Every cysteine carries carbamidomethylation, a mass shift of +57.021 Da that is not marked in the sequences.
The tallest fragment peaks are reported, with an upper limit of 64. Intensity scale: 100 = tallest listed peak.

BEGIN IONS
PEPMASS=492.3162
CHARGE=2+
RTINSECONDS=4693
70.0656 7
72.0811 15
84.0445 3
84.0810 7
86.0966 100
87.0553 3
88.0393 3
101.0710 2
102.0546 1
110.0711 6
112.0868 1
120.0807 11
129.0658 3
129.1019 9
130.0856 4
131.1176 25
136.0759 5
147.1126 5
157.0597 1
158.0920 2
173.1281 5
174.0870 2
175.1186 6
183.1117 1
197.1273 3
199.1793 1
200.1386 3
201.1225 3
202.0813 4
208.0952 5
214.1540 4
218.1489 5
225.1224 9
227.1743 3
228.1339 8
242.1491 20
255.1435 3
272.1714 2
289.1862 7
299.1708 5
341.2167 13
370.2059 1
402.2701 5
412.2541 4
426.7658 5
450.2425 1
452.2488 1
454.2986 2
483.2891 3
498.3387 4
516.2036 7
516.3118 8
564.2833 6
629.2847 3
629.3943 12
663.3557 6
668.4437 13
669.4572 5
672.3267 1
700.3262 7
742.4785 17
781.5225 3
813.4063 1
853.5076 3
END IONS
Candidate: LQIINLAAK
Conf.: 0.99
Modifications: none
Calculated mass: 982.6175 Da
Precursor mass error: +0.3 ppm
Matched intensity: 60%
Cleavages seen: 7 of 8
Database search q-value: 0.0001
What each peak is: {"147.1126": "y1 +K", "218.1489": "y2 +A", "289.1862": "y3 +A", "402.2701": "y4 +L", "516.3118": "y5 +N", "629.3943": "y6 +I", "742.4785": "y7 +I", "242.1491": "b2 +LQ", "129.1019": "y1-H2O", "130.0856": "y1-NH3", "200.1386": "y2-H2O", "201.1225": "y2-NH3", "853.5076": "y8-NH3", "225.1224": "b2-NH3", "214.1540": "a2", "199.1793": "int II-CO", "227.1743": "int II", "228.1339": "int IN", "299.1708": "int NLA", "341.2167": "int IIN", "370.2059": "int NLAA", "412.2541": "int INLA", "454.2986": "int IINL", "84.0445": "Q-NH3 immonium", "84.0810": "K-NH3 immonium", "86.0966": "L/I immonium", "87.0553": "N immonium", "101.0710": "Q immonium"}

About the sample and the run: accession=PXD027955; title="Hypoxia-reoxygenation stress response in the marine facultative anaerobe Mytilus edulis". Organism: Mytilus edulis. Digestion: trypsin. The experiment used Q Exactive as its mass spectrometer.